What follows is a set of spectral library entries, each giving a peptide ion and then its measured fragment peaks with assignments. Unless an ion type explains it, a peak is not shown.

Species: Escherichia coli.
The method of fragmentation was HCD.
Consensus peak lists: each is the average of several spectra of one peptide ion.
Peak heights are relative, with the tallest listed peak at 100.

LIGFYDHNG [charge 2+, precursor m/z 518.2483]
* 171.113, 3 (int(IG))
* 177.102, 3 (int(GF-CO))
* 190.082, 3 (y2)
* 199.181, 100 (a2)
* 205.097, 11 (int(GF))
* 227.176, 16 (b2)
* 252.109, 5 (int(HN))
* 253.093, 7 (int(DH))
* 284.197, 4 (b3)
* 310.116, 4 (y3-NH3)
* 327.141, 26 (y3)
* 416.158, 4 (int(YDH))
* 425.142, 3 (y4-NH3)
* 442.167, 11 (y4)
* 588.203, 4 (y5-NH3)
* 605.231, 11 (y5)
* 734.288, 12 (y6-H2O)
* 752.304, 5 (y6)
* 791.311, 7 (y7-H2O)
* 792.298, 16 (y7-NH3)
* 809.320, 64 (y7)
* 922.406, 9 (y8)
Estimated probability: 99%

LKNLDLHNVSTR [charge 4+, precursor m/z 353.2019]
* 110.072, 100 (imm H)
* 158.094, 9 (y1-NH3)
* 175.121, 32 (y1)
* 242.188, 16 (b2)
* 276.170, 41 (y2)
* 328.236, 14 (a3)
* 339.203, 9 (b3-NH3)
* 356.231, 16 (b3)
* 357.190, 58 (y6 2+)
* 363.202, 77 (y3)
* 365.195, 9 (int(LHN))
* 413.733, 35 (y7 2+)
* 432.908, 16 (y11 3+)
* 462.271, 30 (y4)
* 471.251, 42 (y8 2+)
* 474.771, 12 (b8 2+)
* 527.787, 9 (y9 2+)
* 559.288, 11 (y5-NH3)
* 576.314, 83 (y5)
* 584.343, 13 (b5)
* 584.812, 17 (y10 2+)
* 713.376, 14 (y6)
Estimated probability: 99%